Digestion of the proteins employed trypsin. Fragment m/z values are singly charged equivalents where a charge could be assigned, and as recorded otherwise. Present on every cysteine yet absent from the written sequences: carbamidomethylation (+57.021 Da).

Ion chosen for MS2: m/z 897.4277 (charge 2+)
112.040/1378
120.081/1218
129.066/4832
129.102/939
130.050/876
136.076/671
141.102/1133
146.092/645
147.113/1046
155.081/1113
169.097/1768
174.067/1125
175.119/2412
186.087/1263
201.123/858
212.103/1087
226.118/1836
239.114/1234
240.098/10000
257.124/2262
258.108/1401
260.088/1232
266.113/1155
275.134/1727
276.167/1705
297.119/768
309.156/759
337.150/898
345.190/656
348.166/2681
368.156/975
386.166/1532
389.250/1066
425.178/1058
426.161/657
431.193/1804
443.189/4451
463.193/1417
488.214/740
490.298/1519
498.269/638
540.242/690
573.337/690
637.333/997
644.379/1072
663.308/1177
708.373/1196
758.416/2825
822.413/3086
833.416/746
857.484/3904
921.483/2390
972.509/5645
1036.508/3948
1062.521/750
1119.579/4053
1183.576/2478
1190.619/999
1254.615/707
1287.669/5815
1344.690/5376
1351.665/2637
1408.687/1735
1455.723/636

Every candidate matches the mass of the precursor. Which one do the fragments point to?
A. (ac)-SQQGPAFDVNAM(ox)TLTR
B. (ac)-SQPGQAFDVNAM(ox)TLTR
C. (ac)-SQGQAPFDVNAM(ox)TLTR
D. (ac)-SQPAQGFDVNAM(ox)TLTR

Option A. Matched b and y ions stand at 18 for A, 14 for B, 14 for C and 12 for D.

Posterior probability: 99%
Peaks accounted for: F immonium at 120.081; b1 at 130.050; int PA-CO at 141.102; int GP at 155.081; int PA at 169.097; y1 at 175.119; int QG at 186.087; int GPA at 226.118; b2-H2O at 240.098; int QQ at 257.124; b2 at 258.108; y2 at 276.167; b3-H2O at 368.156; b3 at 386.166; y3 at 389.250; b4-H2O at 425.178; b4-NH3 at 426.161; int PAFD at 431.193; b4 at 443.189; y4 at 490.298; b5 at 540.242; y5-CH4SO at 573.337; y5 at 637.333; y6 at 708.373; y7-CH4SO at 758.416; y7 at 822.413; y8-CH4SO at 857.484; y8 at 921.483; y9-CH4SO at 972.509; y9 at 1036.508; y10-CH4SO at 1119.579; y10 at 1183.576; y11-CH4SO at 1190.619; y11 at 1254.615; y12-CH4SO at 1287.669; y13-CH4SO at 1344.690; y12 at 1351.665; y13 at 1408.687